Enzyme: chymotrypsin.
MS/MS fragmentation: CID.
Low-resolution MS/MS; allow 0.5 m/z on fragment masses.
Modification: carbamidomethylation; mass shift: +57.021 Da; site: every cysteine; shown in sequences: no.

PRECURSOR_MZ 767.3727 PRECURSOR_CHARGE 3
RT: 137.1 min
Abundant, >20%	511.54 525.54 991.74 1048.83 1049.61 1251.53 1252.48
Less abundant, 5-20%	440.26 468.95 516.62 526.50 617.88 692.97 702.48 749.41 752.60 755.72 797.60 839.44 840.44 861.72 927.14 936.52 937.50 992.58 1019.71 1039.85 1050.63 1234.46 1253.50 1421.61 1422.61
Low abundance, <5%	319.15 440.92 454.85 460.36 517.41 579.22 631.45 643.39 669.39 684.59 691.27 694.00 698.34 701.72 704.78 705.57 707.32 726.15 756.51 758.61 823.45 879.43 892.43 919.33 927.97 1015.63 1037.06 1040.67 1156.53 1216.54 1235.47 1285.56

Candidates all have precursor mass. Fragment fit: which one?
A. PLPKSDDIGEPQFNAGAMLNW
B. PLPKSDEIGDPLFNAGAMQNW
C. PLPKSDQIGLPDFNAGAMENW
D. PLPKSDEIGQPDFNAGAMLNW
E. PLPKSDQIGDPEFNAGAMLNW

C, peptide PLPKSDQIGLPDFNAGAMENW.

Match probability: 0.99
Interpreted peaks:
319.15: y2
440.26: b8++
468.95: b9++
525.54: b10++
579.22: y4
631.45: b12++
707.32: y6
749.41: b7-NH3
797.60: b15++
861.72: b17++
879.43: b8
892.43: y8
927.14: b18++
936.52: b9
937.50: b9 13C
991.74: b19++
1048.83: b20++
1234.46: y11-NH3
1235.47: y11-NH3 13C
1251.53: y11
1252.48: y11 13C
1421.61: y13
1422.61: y13 13C